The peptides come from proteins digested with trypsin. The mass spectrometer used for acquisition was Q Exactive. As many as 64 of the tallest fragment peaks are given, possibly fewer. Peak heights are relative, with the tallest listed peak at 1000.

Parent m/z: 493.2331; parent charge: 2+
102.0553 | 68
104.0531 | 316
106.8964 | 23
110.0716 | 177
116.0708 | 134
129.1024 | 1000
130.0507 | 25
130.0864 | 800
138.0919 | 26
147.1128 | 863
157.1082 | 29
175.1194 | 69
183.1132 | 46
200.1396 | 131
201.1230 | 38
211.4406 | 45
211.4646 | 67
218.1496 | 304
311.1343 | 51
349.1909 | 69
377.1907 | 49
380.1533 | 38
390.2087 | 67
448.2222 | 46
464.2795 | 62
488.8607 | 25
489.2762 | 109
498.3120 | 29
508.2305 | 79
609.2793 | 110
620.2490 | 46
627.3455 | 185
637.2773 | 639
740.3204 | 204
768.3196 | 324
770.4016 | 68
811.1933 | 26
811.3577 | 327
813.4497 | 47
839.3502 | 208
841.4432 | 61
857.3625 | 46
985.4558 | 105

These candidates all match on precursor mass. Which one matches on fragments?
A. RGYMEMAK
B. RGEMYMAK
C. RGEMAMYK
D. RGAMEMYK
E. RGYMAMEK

(A)
The number of matched b and y ions is 9 for A, 6 for B, 2 for C, 2 for D and 5 for E.

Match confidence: high, 99%
Peak labels: 102.06 E immonium, 104.05 M immonium, 129.10 y1-H2O, 130.09 y1-NH3, 147.11 y1, 200.14 y2-H2O, 201.12 y2-NH3, 218.15 y2, 349.19 y3, 377.19 b3, 508.23 b4, 609.28 y5, 620.25 b5-NH3, 637.28 b5, 740.32 a6, 768.32 b6, 811.36 y7-H2O, 839.35 b7, 985.46 parent